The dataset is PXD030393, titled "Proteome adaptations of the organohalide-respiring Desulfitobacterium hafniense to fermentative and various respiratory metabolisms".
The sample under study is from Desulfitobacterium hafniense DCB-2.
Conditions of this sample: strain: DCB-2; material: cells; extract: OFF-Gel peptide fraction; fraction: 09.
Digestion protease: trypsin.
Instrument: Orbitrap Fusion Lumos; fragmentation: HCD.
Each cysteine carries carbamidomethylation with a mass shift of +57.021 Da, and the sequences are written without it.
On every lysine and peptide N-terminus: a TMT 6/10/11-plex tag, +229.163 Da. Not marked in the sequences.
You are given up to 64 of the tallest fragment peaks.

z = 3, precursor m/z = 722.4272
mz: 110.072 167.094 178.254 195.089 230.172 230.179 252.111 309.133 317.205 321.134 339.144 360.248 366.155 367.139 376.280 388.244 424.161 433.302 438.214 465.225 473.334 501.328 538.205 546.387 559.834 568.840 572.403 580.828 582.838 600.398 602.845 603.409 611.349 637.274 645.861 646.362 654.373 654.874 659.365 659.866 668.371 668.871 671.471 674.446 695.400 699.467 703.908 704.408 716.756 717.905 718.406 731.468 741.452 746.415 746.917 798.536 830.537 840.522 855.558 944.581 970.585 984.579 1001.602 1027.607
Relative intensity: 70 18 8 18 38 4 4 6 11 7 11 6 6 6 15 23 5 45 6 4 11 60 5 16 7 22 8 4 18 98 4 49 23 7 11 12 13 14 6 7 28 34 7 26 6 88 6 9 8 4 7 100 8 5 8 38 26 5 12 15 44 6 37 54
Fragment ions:
y1 +K: 376.280
y2 +G: 433.302
y3 +L: 546.387
y4 +G: 603.409
y5 +A: 674.446
y6 +G: 731.468
y7 +V: 830.537
y8 +N: 944.581
y9 +G: 1001.602
b1 +S: 317.205
b2 +A: 388.244
b3 +L: 501.328
b4 +V: 600.398
b5 +V: 699.467
b6 +V: 798.536
b7 +G: 855.558
b8 +D: 970.585
b9 +G: 1027.607
b10(2+) +H: 582.838
b11(2+) +G: 611.349
b12(2+) +N: 668.371
b13(2+) +V: 717.905
b14(2+) +G: 746.415
y9-NH3: 984.579
b12-H2O(2+): 659.365
a2: 360.248
a3: 473.334
a4: 572.403
a5: 671.471
precursor-NH3(3+): 716.756
internal-GH-CO: 167.094
internal-GH: 195.089
internal-GHG: 252.111
internal-HGN: 309.133
internal-GHGN: 366.155
internal-GDGH: 367.139
imm(H): 110.072
cleaved tag: 230.172
b12-H2O(2+) 13C: 659.866
b12(2+) 13C: 668.871
b13(2+) 13C: 718.406
b14(2+) 13C: 746.917
First choice: SALVVVGDGHGNVGAGLGK
Assignment confidence: 99%
Modifications: only the fixed ones; Molecular formula: C89[13C]8H163N25[15N]2O28; Calculated mass: 2164.2370 Da; Precursor mass error: +10.5 ppm; Cleavages seen: 18 of 18; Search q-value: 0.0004; Source protein: Small ribosomal subunit protein uS5 (rpsE, B8G1Y3); Protein positions: 34-52; Protein's organism: Desulfitobacterium hafniense; Measured neutral mass: 2164.260 Da; Specificity: one end was not made by the enzyme; Order taken from the database: none